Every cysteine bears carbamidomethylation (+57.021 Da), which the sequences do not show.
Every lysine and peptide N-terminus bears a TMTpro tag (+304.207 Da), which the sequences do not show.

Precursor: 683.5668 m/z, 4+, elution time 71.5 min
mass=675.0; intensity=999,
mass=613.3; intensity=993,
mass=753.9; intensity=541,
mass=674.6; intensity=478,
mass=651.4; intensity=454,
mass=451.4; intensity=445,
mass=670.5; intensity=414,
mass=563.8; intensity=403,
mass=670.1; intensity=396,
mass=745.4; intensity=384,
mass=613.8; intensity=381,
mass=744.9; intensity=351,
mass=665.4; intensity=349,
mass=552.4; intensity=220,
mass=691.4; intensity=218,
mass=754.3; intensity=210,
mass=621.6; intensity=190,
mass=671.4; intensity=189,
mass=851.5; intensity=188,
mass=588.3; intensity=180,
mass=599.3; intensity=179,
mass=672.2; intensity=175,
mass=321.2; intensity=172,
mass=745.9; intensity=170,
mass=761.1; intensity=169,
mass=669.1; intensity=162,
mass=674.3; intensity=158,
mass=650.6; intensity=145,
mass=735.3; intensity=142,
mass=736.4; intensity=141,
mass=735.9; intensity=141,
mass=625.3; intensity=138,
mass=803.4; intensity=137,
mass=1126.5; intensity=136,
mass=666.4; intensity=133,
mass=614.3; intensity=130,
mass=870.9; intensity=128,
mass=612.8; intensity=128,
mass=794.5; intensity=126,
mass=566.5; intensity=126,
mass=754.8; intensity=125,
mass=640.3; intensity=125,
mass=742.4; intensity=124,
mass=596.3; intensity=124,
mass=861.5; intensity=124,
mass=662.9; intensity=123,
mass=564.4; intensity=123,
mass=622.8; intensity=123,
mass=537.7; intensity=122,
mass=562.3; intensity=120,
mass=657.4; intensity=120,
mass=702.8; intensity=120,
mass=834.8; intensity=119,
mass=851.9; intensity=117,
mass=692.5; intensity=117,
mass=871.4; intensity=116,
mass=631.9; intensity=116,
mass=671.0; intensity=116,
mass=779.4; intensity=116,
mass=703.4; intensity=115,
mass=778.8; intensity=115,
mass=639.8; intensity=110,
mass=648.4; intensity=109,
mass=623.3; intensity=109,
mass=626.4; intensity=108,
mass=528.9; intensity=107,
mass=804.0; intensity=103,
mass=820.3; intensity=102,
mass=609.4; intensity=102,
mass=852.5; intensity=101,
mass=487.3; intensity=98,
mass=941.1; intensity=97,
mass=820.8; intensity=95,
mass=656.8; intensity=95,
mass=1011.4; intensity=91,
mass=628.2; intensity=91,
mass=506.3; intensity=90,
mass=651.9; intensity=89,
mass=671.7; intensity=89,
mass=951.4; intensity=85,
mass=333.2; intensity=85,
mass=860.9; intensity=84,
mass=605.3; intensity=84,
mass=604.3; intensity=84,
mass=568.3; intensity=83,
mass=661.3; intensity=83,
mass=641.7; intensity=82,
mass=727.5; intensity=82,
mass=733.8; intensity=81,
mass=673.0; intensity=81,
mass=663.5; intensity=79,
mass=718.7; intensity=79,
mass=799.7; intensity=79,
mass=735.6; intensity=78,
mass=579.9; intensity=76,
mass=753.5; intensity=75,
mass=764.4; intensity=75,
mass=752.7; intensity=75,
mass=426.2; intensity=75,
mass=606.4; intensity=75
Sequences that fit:
1. SLGECCDVEDSTTCFNTK (0.99)
PTMs: only the fixed ones
Explained intensity: 17%
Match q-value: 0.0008
Source protein: Vitamin D-binding protein (GC, F6WR51)
Residues: 387-404
Species: Macaca mulatta
Measured neutral mass: 2730.238 Da
Order taken from the database: S1-G3, E9-D10, T12-N16
Assigned peaks:
753.9  y10^2
451.4  y1
552.4  y2
691.4  b4
851.5  b5
803.4  y11^2
1126.5  b7
562.3  b3
692.5  b4 M+1
778.8  b11^2
487.3  b2-18 or y5^2
941.1  y13^2
1011.4  b6
860.9  y12^2
663.5  a4
735.6  b10^2
426.2  b5^2

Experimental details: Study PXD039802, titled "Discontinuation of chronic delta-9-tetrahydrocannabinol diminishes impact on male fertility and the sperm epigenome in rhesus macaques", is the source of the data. The sample comes from Macaca mulatta. The proteins were cleaved with trypsin. Acquired on Orbitrap Fusion. Fragments were measured at unit resolution, so match them within 0.5 m/z.